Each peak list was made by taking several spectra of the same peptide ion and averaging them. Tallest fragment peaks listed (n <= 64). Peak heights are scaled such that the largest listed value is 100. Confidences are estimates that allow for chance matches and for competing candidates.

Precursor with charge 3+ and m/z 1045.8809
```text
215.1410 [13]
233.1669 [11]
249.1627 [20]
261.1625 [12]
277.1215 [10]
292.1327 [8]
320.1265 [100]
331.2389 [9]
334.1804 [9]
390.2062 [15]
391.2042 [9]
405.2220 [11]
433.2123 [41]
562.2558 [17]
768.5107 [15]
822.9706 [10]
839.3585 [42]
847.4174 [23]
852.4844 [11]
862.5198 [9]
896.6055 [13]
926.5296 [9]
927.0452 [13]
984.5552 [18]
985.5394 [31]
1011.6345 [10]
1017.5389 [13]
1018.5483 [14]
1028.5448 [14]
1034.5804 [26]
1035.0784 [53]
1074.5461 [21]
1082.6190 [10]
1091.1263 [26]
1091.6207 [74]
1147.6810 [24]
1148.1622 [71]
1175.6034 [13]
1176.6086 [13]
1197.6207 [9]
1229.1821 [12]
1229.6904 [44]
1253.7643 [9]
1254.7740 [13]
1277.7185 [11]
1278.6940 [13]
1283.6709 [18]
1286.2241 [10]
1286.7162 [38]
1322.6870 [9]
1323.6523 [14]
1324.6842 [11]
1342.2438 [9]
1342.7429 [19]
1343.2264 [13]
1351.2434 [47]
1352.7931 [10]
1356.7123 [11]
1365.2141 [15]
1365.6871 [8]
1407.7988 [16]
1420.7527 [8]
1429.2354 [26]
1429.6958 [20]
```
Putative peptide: EFLEN[Methylthio]YLLTDEGLEAVNKDKPLGAVALK
Estimated confidence: good
Bonds covered: 12 of 27
Protein match: Maltose/maltodextrin-binding periplasmic protein (malE, P0AEX9)
Protein positions: 304-331
Order not shown by the fragments: E1-F2, E4-N5, T9-D10, E11-V16, N17-K18, P21-V25, A26-K28
Marked peaks: b2 (277.1215) | y3 (331.2389) | b3 (390.2062) | y8 (768.5107) | y9 (896.6055) | y18^2+ (926.5296) | y18^2+ iso1 (927.0452) | y10 (1011.6345) | y20^2+ (1034.5804) | y20^2+ iso1 (1035.0784) | y21-NH3^2+ (1082.6190) | y21^2+ (1091.1263) | y22^2+ (1147.6810) | b20-H2O^2+ (1175.6034) | y23^2+ (1229.1821) | y12 (1253.7643) | y12 iso1 (1254.7740) | y25-NH3^2+ (1365.2141)

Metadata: The origin of the sample is Escherichia coli. Dissociation method: HCD.